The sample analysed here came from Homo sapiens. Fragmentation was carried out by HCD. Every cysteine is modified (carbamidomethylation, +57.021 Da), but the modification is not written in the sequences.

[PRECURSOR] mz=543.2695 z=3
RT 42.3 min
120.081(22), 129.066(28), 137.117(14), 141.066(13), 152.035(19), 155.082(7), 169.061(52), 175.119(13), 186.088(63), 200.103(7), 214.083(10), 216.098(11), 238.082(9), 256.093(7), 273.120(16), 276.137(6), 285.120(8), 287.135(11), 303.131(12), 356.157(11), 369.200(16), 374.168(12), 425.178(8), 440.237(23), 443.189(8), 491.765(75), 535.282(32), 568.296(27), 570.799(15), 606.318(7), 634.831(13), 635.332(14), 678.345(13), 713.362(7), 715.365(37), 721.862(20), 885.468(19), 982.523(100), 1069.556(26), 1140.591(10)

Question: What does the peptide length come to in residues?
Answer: 17 amino acid residues.

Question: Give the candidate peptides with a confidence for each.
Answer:
#1 GQSSGAASPGLFQAGHR (prob. 99%)

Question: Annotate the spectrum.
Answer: imm(F) (120.081), int GA (129.066), int PG (155.082), b2-NH3+ (169.061), y1+ (175.119), b2+ (186.088), int QA (200.103), int QS (216.098), b3-NH3+ (256.093), b3+ (273.120), y5-NH3++ (276.137), int QSS-H2O (285.120), int SGAA (287.135), int QSS (303.131), y3+ (369.200), y4+ (440.237), y9++ (491.765), y10++ (535.282), y5+ (568.296), y11++ (570.799), y12++ (606.318), y13++ (634.831), y13++ isotope (635.332), y14++ (678.345), y6+ (715.365), y15++ (721.862), y8+ (885.468), y9+ (982.523), y10+ (1069.556), y11+ (1140.591)